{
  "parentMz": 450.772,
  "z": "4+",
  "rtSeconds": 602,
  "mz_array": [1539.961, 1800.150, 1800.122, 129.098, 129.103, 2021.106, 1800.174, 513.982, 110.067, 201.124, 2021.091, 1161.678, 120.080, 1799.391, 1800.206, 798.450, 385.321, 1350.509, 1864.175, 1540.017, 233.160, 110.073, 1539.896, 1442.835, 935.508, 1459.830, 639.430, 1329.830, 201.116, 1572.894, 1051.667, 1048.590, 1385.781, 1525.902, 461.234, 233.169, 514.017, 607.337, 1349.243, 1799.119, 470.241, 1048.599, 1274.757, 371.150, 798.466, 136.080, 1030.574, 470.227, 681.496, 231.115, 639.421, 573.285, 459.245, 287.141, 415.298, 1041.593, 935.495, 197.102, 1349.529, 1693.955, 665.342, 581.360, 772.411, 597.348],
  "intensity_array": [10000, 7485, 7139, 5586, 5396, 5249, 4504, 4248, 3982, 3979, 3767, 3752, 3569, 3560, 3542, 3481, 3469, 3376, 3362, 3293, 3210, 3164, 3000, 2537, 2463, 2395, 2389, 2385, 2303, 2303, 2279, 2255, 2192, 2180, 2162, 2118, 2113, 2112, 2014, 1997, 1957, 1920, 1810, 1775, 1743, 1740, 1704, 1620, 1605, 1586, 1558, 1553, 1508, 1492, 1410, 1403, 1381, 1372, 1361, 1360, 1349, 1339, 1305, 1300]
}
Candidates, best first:
#1 KVIGQLLLHTVKHGEK [0.99]
Monoisotopic mass: 1799.0781 Da
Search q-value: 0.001
Stretches of unproven order: K1-I3, G4-Q5, T10-K12, H13-K16
Peak annotations:
Imm-H	110.07
y1-18	129.10
y8-18^2	459.25
y4	470.24
b6	639.42
y7	798.45
y8	935.51
y9-18	1030.57
y9	1048.59
y10	1161.68
y11	1274.76
y12-17	1385.78
y13-17	1442.84
y13	1459.83

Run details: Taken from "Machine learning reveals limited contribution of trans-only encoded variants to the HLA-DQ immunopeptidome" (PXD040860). organism=Homo sapiens. HLA-DQ-bound peptides were purified with an HLA-DQ-specific antibody from 16 HLA-homozygous B lymphoblastoid cell lines covering 14 frequent HLA-DQ molecules. The data were used to train and evaluate a peptide presentation predictor and to test whether trans-only HLA-DQ alpha/beta variants contribute to the HLA-DQ immunopeptidome. Each cell line's eluate was fractionated by reversed-phase HPLC, and each fraction was run separately. Conditions of this sample: run type: fraction series; strain: IHW09060; material: HLA-homozygous B lymphoblastoid cells; medium: RPMI with 15% fetal bovine serum and sodium pyruvate; extract: HLA-DQ-bound peptides (SPVL3 antibody affinity eluate); fraction: RP-HPLC fraction 20. The peptides were analyzed without enzymatic digestion. Data acquired on TripleTOF 5600.